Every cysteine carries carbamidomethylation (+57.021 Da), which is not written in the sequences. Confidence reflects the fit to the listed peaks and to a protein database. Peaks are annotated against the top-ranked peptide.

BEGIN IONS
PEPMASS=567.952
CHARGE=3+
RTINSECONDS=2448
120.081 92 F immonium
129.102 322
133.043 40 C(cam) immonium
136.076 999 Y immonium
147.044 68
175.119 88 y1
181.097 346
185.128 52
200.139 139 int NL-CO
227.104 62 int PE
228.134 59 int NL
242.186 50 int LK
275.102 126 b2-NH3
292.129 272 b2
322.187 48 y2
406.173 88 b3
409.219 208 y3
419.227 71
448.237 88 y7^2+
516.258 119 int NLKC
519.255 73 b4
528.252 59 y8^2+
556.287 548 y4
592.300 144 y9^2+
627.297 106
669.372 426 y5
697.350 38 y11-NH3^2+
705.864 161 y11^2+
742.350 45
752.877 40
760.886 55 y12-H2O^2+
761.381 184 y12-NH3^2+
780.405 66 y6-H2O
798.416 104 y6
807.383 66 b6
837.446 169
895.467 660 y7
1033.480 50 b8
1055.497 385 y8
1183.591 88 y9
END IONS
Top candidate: YQNLKCPELFSFR, probability 99%
Formula: C78H116N20O21S
Matched intensity: 82%
Bonds covered: 11 of 12
Measured neutral mass: 1700.834 Da
Order not fixed by the main ion series: Y1-Q2

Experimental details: Precursors were fragmented using HCD. Sample: chemically synthesised peptides.